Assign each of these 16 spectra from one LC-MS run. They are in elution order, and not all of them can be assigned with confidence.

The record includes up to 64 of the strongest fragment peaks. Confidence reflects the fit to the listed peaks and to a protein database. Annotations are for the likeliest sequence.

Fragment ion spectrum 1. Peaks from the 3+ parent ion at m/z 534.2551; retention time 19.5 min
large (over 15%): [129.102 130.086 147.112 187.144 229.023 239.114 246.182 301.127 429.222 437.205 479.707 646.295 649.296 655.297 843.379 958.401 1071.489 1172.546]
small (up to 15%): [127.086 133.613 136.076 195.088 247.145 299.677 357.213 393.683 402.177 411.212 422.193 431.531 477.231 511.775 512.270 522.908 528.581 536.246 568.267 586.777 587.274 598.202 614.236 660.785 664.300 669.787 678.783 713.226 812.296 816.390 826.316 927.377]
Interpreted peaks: 129.102 (y1-H2O); 130.086 (y1-NH3); 136.076 (imm Y); 147.112 (y1); 195.088 (internal GH); 239.114 (internal HT); 246.182 (y2); 301.127 (internal YH); 357.213 (y3-H2O); 393.683 (y6++); 402.177 (internal YHT); 411.212 (b3-H2O); 422.193 (y7++); 429.222 (b3); 437.205 (y11+++); 479.707 (y8++); 512.270 (b4-H2O); 528.581 (parent-NH3+++); 536.246 (y9++); 586.777 (y10++); 587.274 (y10++ isotope); 646.295 (y11-H2O++); 649.296 (y5); 655.297 (y11++); 669.787 (b11-NH3++); 843.379 (y7); 958.401 (y8); 1071.489 (y9); 1172.546 (y10)
Top candidate: KYHTIN[+0.9840]GHNC[+57.0215]EVK (very strong)
Modifications: deamidation on N6 and carbamidomethylation on C10
Molecular formula: C68H105N21O22S
Intensity explained: 76%
Precursor neutral mass: 1599.743 Da

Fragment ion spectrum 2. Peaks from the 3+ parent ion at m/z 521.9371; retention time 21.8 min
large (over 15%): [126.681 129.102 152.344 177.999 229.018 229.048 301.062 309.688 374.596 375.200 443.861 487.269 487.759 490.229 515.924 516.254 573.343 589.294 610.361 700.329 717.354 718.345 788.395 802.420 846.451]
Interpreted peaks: 375.200 (y3); 487.759 (b8++); 490.229 (y4); 515.924 (parent-NH3+++); 516.254 (parent-NH3+++ isotope); 589.294 (y5); 700.329 (y6-NH3); 717.354 (y6); 788.395 (y7); 846.451 (b7)
Top candidate: KRM[+15.9949]IETAQVDERA via the M+1 peak (strong)
Modifications: oxidation on M3
Molecular formula: C63H111N21O23S
Intensity explained: 54%
Precursor neutral mass: 1562.789 Da (M+1 peak)

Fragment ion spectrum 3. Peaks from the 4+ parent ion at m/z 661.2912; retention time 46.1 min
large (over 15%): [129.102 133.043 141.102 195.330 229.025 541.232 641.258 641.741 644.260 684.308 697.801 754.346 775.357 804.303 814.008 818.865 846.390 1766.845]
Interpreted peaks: 133.043 (imm C(cam)); 641.258 (b10++); 697.801 (b11++); 754.346 (b12++); 775.357 (y7); 814.008 (b20+++); 818.865 (b13++); 846.390 (y8)
Top candidate: KVHTEC[+57.0215]C[+57.0215]H[+57.0215]GDLLEC[+57.0215]ADDRADLA (very weak); or KVH[+57.0215]TEC[+57.0215]C[+57.0215]HGDLLEC[+57.0215]ADDRADLA (very weak); or KVHTEC[+57.0215]C[+57.0215]HGD[+57.0215]LLEC[+57.0215]ADDRADLA (very weak); or KVHTE[+57.0215]C[+57.0215]C[+57.0215]HGDLLEC[+57.0215]ADDRADLA (very weak)
Same sequence; the site is what is uncertain.
Precursor neutral mass: 2641.136 Da

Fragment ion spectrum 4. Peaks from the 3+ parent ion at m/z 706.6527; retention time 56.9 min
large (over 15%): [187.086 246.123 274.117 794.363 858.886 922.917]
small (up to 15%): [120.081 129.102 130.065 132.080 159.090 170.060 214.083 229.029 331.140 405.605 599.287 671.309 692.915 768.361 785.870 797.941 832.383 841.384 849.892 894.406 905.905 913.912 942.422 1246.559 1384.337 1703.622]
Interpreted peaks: 120.081 (imm F); 159.090 (imm W); 246.123 (a2); 274.117 (b2); 331.140 (b3); 794.363 (y15++); 832.383 (b16++); 849.892 (y16-H2O++); 858.886 (y16++); 894.406 (y17++); 913.912 (y18-H2O++); 922.917 (y18++); 1246.559 (y12)
Top candidate: SWGAEGQRPGFGYGGRASDY (strong)
Modifications: none
Molecular formula: C93H128N28O30
Intensity explained: 67%
Precursor neutral mass: 2116.936 Da

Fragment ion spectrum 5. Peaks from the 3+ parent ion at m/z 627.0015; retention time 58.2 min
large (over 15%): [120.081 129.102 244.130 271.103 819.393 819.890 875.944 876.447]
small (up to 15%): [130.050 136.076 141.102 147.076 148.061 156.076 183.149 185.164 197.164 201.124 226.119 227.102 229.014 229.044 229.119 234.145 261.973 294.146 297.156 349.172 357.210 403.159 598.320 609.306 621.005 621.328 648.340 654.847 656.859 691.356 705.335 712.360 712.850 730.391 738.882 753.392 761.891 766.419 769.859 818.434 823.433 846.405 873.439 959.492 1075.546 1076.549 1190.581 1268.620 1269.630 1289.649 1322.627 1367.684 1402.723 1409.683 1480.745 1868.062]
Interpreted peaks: 120.081 (imm F); 226.119 (b2-H2O); 227.102 (b2-NH3); 234.145 (y2); 244.130 (b2); 349.172 (y3); 357.210 (b3); 621.005 (parent-H2O+++); 621.328 (parent-NH3+++); 648.340 (b12-NH3++); 654.847 (y12++); 656.859 (b12++); 712.360 (y13++); 730.391 (b13++); 753.392 (y14-NH3++); 761.891 (y14++); 818.434 (y15++); 823.433 (b15++); 875.944 (y16++); 876.447 (y16++ isotope)
Top candidate: KDIVN[+0.9840]GLRSVQTFADKS (very strong)
Modifications: deamidation on N5
Molecular formula: C81H135N23O28
Intensity explained: 34%
Precursor neutral mass: 1877.983 Da

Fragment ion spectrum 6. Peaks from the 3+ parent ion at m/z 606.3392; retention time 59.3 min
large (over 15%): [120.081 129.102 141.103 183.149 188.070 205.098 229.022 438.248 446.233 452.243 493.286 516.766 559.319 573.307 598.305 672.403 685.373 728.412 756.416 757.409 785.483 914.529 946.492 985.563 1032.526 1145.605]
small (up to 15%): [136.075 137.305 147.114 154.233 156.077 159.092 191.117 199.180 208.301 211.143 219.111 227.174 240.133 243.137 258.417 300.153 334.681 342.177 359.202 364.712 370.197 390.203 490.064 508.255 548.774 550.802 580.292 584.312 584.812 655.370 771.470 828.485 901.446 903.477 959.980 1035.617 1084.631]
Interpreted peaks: none
Top candidate: unidentified
Precursor neutral mass: 1815.996 Da

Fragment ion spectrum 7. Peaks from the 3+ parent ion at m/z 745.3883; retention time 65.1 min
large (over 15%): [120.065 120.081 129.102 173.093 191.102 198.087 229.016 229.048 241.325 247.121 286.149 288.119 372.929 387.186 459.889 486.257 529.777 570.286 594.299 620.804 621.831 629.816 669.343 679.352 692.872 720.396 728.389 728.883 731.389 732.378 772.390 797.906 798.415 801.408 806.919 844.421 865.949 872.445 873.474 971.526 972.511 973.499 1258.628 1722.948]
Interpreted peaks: 120.065 (y1); 173.093 (y2-H2O); 191.102 (y2); 288.119 (internal SEA); 387.186 (internal AVSE); 486.257 (b9++); 529.777 (b10++); 594.299 (b11++); 620.804 (b12-H2O++); 629.816 (b12++); 679.352 (b13++); 728.883 (b14++); 772.390 (b15++); 801.408 (b7); 806.919 (b16-H2O++); 872.445 (b8); 971.526 (b9); 1258.628 (b12)
Top candidate: KTKEQAN[+0.9840]AVSEAVVSSVNTVAT (strong); or KTKEQ[+0.9840]ANAVSEAVVSSVNTVAT (very weak)
Same sequence; the site is what is uncertain.
Modifications: deamidation on N7
Molecular formula: C93H160N26O37
Intensity explained: 51%
Precursor neutral mass: 2233.143 Da

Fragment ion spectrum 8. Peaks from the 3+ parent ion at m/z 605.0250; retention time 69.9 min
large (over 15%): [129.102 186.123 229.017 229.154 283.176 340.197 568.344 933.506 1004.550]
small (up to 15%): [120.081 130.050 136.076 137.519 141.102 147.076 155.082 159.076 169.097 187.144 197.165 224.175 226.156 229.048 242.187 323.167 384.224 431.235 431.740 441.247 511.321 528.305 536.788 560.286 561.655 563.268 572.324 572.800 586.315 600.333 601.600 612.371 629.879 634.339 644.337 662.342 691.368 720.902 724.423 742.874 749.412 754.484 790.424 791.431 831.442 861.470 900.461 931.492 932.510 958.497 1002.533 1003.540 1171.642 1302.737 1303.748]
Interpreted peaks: 120.081 (imm F); 224.175 (b2-H2O); 229.154 (y2); 242.187 (b2); 283.176 (internal PGK); 384.224 (internal TPGK); 511.321 (y5); 612.371 (y6); 754.484 (b7); 931.492 (y8); 1302.737 (b11); 1303.748 (b11 isotope)
Top candidate: KLTIQGLKD[+57.0215]FTPGKPL (very weak)
Precursor neutral mass: 1812.053 Da

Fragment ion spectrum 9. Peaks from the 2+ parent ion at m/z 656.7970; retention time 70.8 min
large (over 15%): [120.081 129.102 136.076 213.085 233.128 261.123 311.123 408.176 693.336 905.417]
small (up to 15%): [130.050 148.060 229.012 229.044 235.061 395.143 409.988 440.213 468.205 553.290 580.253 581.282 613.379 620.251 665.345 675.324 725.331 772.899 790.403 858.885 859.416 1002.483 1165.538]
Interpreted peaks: 120.081 (imm F); 130.050 (y1-H2O); 136.076 (imm Y); 148.060 (y1); 213.085 (internal PD); 233.128 (internal PY-CO); 261.123 (internal PY); 311.123 (y2); 408.176 (y3); 580.253 (b5); 620.251 (y5); 665.345 (a6); 675.324 (b6-H2O); 693.336 (b6); 790.403 (b7); 905.417 (b8); 1002.483 (b9); 1165.538 (b10)
Top candidate: KGC[+57.0215]SFLPDPYQ[+0.9840] (very strong)
Modifications: carbamidomethylation on C3 and deamidation on Q11
Molecular formula: C59H85N13O19S
Intensity explained: 76%
Precursor neutral mass: 1311.579 Da

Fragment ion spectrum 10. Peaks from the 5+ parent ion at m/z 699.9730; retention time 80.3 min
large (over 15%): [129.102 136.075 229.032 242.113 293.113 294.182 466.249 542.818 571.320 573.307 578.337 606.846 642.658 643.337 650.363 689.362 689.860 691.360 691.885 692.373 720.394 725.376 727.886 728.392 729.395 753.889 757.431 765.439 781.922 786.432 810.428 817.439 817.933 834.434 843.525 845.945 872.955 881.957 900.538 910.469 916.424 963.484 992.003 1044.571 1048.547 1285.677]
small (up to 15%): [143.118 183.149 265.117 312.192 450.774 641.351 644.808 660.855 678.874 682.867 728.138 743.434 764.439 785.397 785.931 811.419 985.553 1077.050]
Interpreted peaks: none
Top candidate: no peptide assigned
Precursor neutral mass: 3494.829 Da

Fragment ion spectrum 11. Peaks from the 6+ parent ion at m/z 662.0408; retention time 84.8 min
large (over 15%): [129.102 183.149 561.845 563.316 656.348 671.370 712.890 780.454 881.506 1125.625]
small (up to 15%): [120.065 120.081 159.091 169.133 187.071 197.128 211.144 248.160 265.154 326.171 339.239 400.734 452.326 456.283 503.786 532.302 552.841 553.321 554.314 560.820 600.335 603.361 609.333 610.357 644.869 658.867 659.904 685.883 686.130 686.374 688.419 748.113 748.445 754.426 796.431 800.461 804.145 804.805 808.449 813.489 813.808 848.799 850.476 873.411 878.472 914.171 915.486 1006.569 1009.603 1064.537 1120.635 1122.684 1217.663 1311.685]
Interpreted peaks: none
Top candidate: no reliable match
Precursor neutral mass: 3966.201 Da

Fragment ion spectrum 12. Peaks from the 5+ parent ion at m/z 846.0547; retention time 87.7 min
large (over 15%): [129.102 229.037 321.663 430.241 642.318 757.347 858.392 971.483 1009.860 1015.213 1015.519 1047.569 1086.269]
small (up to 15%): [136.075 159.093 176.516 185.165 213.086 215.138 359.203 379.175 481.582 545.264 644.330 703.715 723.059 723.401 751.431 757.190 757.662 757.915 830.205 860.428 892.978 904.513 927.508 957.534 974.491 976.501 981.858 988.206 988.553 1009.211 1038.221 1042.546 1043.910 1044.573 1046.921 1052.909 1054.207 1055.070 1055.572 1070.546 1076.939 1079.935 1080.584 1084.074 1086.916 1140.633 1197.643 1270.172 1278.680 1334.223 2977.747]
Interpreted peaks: 136.075 (imm Y); 159.093 (imm W); 213.086 (internal DP); 215.138 (internal LT); 321.663 (y6++); 359.203 (y3); 379.175 (y7++); 430.241 (y4); 545.264 (y5); 642.318 (y6); 703.715 (b18+++); 751.431 (b7-NH3); 757.347 (y7); 858.392 (y8); 904.513 (b16++); 971.483 (y9); 974.491 (y18++); 988.553 (b17-H2O++); 1015.213 (b27+++); 1052.909 (b28+++); 1055.070 (b18++); 1055.572 (b18++ isotope); 1070.546 (y10); 1197.643 (b21++)
Top candidate: KVLTPTQVK[+57.0215]NRPTSISWDGLDSGKLYTLVLTDPDAPSR (very weak)
Precursor neutral mass: 4225.237 Da

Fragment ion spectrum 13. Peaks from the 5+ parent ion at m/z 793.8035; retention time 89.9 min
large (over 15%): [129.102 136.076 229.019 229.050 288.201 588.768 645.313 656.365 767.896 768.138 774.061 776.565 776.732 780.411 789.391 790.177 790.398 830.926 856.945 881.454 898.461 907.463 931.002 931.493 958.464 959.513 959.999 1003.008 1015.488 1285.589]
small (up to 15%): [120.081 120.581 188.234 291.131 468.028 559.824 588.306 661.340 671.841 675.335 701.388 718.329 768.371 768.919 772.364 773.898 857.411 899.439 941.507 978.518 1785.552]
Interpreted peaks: 120.081 (imm F); 136.076 (imm Y); 288.201 (y2); 588.306 (y5); 671.841 (b12++); 701.388 (y6); 768.919 (b14-H2O++); 780.411 (y13++); 790.398 (parent-NH3^5); 830.926 (y14++); 856.945 (b16++); 881.454 (y15++); 898.461 (b17-H2O++); 907.463 (b17++); 931.002 (y16++); 959.513 (y17++); 1003.008 (y18++); 1015.488 (b19-H2O++)
Top candidate: KLTTPTYGDLN[+0.9840]HLVSATM[+15.9949]SGVTTC[+57.0215]LRFPGQLNADLR (moderate)
Precursor neutral mass: 3963.981 Da

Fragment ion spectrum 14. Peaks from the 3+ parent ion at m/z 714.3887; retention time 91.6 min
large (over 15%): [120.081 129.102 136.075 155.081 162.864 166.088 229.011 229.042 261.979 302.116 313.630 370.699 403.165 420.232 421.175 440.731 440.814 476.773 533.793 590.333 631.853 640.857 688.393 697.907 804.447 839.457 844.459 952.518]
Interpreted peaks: 136.075 (imm Y); 155.081 (internal PG); 302.116 (internal PGM[+15.9949]); 370.699 (b6++); 403.165 (y4-H2O); 420.232 (b7++); 421.175 (y4); 476.773 (b8++); 533.793 (b9++); 590.333 (b10++); 631.853 (b11-H2O++); 640.857 (b11++); 688.393 (b12-H2O++); 804.447 (b14++); 839.457 (b7); 952.518 (b8)
Top candidate: RVYSPHVLNLTLVDLPGM[+15.9949]T (strong)
Modifications: oxidation on M18
Molecular formula: C96H157N25O28S
Intensity explained: 63%
Precursor neutral mass: 2140.144 Da

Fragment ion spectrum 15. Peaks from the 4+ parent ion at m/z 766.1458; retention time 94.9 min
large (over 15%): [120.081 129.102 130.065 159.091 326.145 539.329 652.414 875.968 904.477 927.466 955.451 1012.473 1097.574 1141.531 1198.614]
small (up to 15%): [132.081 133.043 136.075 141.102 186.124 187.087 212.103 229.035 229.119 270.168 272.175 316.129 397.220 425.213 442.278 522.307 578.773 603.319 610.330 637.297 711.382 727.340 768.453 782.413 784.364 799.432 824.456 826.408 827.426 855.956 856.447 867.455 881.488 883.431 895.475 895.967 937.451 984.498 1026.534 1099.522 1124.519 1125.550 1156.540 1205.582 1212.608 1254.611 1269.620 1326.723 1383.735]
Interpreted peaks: 120.081 (imm F); 133.043 (imm C(cam)); 136.075 (imm Y); 159.091 (imm W); 212.103 (internal PN); 229.119 (internal VE); 270.168 (y5++); 316.129 (internal EW); 326.145 (internal PNN); 397.220 (internal WIP); 425.213 (internal PNNV); 442.278 (y4); 522.307 (y5-NH3); 539.329 (y5); 603.319 (y16+++); 610.330 (internal PNNVK[+57.0215]); 652.414 (y6); 711.382 (internal PNNVK[+57.0215]T); 727.340 (b6); 826.408 (b7); 855.956 (y15++); 895.475 (y16-H2O++); 895.967 (y16-NH3++); 904.477 (y16++); 927.466 (y8); 955.451 (b8); 1026.534 (y9); 1097.574 (y10); 1141.531 (b9); 1198.614 (y11); 1205.582 (b20++); 1254.611 (b10); 1383.735 (y12)
Top candidate: KNSSYFVEWIPNNVK[+57.0215]TAVC[+57.0215]DIPPRGL (moderate)
Precursor neutral mass: 3060.554 Da

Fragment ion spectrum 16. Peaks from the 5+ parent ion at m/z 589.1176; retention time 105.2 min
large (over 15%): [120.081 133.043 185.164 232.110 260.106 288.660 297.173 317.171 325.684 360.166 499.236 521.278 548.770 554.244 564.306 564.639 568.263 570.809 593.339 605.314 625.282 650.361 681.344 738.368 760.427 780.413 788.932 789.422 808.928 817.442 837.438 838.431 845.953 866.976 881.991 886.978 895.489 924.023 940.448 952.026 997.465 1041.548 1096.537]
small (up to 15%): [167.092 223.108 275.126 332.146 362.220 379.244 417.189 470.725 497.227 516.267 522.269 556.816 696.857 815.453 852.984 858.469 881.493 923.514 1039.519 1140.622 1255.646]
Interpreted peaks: 120.081 (imm F); 133.043 (imm C(cam)); 223.108 (y2); 288.660 (b5-NH3++); 297.173 (b5++); 362.220 (b3-NH3); 379.244 (b3); 417.189 (y3); 499.236 (y8++); 516.267 (internal LAHH[+57.0215]); 548.770 (y9++); 554.244 (y4); 593.339 (b5); 605.314 (y10++); 625.282 (y5); 738.368 (y6); 760.427 (b13++); 808.928 (b14-NH3++); 817.442 (b14++); 837.438 (y7); 858.469 (b15-NH3++); 866.976 (b15++); 923.514 (b16++); 924.023 (b16++ isotope); 997.465 (y8); 1096.537 (y9)
Top candidate: KLHVDPENFRLLGNVLVC[+57.0215]VLAHH[+57.0215]FG (very weak); or KLHVDPENFRLLGNVLVC[+57.0215]VLAH[+57.0215]HFG (very weak); or KLHVD[+57.0215]PENFRLLGNVLVC[+57.0215]VLAHHFG (very weak); or KLHVDPE[+57.0215]NFRLLGNVLVC[+57.0215]VLAHHFG (very weak)
Same sequence; the site is what is uncertain.
Precursor neutral mass: 2940.552 Da

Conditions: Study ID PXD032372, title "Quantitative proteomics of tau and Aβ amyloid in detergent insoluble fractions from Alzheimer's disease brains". The origin of the sample is Homo sapiens. Protease: Lys-N. Recorded with HCD fragmentation (instrument: Orbitrap Eclipse).